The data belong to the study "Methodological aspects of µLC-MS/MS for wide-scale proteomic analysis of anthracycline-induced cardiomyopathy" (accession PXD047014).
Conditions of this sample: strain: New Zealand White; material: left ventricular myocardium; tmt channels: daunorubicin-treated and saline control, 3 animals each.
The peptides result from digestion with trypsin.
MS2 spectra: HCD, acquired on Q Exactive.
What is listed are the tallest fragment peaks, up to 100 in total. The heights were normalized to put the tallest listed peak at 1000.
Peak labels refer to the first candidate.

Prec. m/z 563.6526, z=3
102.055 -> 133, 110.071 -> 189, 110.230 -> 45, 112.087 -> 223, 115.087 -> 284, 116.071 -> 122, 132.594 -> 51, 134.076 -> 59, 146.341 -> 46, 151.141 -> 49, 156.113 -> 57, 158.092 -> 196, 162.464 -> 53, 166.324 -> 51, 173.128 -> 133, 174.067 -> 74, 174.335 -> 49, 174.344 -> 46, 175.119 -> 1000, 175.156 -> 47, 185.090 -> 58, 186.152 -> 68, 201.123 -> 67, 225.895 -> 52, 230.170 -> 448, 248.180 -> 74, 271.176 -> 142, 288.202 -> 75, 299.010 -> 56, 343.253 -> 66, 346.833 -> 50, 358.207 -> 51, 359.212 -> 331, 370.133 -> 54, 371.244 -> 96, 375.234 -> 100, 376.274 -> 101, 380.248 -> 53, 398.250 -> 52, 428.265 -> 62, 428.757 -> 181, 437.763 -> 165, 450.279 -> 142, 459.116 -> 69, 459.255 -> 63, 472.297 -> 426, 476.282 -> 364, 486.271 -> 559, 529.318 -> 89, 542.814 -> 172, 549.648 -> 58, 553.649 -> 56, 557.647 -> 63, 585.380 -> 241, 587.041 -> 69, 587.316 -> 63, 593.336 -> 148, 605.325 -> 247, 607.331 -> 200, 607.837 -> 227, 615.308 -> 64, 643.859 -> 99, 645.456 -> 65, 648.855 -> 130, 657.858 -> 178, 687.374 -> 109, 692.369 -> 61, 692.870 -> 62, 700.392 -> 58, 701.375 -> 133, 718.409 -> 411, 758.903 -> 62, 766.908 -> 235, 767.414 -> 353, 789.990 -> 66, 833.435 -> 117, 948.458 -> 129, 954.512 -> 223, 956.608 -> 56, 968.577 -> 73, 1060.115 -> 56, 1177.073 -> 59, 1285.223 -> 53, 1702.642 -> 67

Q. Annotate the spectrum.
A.
  175.119 y1 +R
  288.202 y2 +L
  375.234 y3 +S
  476.282 y4 +T
  605.325 y5 +E
  718.409 y6 +L
  833.435 y7 +D
  948.458 y8 +D
  359.212 b1 +[TMT6plex]-E
  472.297 b2 +L
  585.380 b3 +I
  371.244 b4(2+) +R
  428.757 b5(2+) +D
  486.271 b6(2+) +D
  542.814 b7(2+) +L
  607.331 b8(2+) +E
  657.858 b9(2+) +T
  701.375 b10(2+) +S
  158.092 y1-NH3
  271.176 y2-NH3
  358.207 y3-NH3
  459.255 y4-NH3
  587.316 y5-H2O
  700.392 y6-H2O
  954.512 b6-NH3
  648.855 b9-H2O(2+)
  692.369 b10-H2O(2+)
  557.647 precursor-H2O(3+)
  173.128 internal SL-CO
  201.123 internal SL
  102.055 immonium E
  112.087 immonium R-NH3
  230.170 whole tag
  607.837 b8(2+) M+1
  692.870 b10-H2O(2+) M+1

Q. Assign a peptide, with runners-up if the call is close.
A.
1) [TMT6plex]-ELIRDDLETSLR: very high, 99%

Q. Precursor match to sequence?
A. Calculated m/z: 563.6509; error: +3.1 ppm.

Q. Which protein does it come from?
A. Xin actin binding repeat containing 2 (XIRP2, A0A5F9DJ01), residues 1907 to 1918.

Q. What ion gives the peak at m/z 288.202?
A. The ion y2 accounts for m/z 288.202: the last 2 residues (LR), charge 1+.

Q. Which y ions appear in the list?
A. y1, y2, y3, y4, y5, y6, y7 and y8.